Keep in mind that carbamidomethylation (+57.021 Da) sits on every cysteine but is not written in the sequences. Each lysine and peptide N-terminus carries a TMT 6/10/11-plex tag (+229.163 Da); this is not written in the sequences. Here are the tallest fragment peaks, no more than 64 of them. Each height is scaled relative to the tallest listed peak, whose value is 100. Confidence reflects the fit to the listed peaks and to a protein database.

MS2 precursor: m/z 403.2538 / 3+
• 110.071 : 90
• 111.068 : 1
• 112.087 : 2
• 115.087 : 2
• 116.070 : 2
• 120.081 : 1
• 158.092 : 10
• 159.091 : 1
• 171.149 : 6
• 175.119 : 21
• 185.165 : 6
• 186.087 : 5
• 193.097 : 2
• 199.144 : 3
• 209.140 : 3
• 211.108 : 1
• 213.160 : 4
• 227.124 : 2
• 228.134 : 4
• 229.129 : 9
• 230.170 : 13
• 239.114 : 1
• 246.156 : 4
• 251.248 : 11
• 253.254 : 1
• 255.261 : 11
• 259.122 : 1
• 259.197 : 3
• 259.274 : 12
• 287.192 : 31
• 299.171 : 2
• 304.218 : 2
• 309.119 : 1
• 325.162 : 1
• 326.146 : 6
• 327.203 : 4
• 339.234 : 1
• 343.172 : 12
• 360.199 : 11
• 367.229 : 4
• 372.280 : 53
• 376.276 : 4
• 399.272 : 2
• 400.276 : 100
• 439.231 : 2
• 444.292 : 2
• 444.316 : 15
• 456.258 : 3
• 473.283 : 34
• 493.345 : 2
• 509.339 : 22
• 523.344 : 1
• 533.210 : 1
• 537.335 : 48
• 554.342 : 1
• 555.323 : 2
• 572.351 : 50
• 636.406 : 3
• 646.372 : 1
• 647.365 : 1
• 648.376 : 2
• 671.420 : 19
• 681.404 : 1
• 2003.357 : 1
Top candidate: GIHVVINAR
Reliability: 99%
Modified residues: only the fixed ones
Precursor mass error: -0.3 ppm
Share of listed intensity explained: 85%
Bond coverage: 8 of 8
From protein: Drebrin-like protein (MGAL_10B017490, A0A8B6H197)
Residues whose order the peaks leave open: none
Peak assignments: 175.119: y1, 246.156: y2, 360.199: y3, 473.283: y4, 572.351: y5, 671.420: y6, 287.192: b1, 400.276: b2, 537.335: b3, 636.406: b4, 158.092: y1-NH3, 229.129: y2-NH3, 343.172: y3-NH3, 456.258: y4-NH3, 555.323: y5-NH3, 259.197: a1, 372.280: a2, 509.339: a3, 171.149: int. VV-CO, 185.165: int. VI-CO, 186.087: int. NA, 199.144: int. VV, 213.160: int. VI, 228.134: int. IN, 299.171: int. INA, 327.203: int. VIN, 110.071: imm. H, 112.087: imm. R-NH3, 230.170: whole tag

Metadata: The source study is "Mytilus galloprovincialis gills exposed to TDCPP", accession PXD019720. Sample organism: Mytilus galloprovincialis. The sample: run type: fraction series; material: gills; mixed conditions: control, solvent control (acetone) and TDCPP 10 µg/L at 7 and 28 days; extract: high pH reversed-phase peptide fraction; fraction: fraction 7. The enzyme used for digestion was trypsin. MS instrument: LTQ Orbitrap Elite.